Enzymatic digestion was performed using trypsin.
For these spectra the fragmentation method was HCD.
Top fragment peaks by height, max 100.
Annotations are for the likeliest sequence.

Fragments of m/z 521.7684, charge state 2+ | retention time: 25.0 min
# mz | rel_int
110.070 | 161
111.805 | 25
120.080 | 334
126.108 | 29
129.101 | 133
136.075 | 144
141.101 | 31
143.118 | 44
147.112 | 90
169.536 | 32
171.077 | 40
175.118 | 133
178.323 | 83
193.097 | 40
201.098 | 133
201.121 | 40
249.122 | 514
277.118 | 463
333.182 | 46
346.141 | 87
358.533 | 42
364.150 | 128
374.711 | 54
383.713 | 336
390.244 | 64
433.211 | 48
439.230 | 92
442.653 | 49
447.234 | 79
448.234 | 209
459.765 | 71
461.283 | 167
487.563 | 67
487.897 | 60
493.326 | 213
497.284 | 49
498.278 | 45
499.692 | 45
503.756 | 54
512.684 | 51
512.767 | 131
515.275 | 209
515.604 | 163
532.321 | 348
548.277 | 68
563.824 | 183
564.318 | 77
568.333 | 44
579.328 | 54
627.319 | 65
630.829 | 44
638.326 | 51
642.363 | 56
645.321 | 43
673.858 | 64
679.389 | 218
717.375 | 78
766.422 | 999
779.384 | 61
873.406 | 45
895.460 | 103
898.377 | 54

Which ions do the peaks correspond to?
147.112,y1+ +K
390.244,y3+ +SR
461.283,y4+ +A
532.321,y5+ +A
679.389,y6+ +F
766.422,y7+ +S
383.713,y7++
895.460,y8+ +E
448.234,y8++
277.118,b2+ +FE
364.150,b3+ +S
129.101,y1-H2O+
374.711,y7-H2O++
439.230,y8-H2O++
346.141,b3-H2O+
249.122,a2+
512.767,parent-H2O++
120.080,imm F

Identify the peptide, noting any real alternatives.
FESFAASRK
Assignment confidence: very high

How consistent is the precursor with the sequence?
Calc. m/z 521.7694, error -2.0 ppm.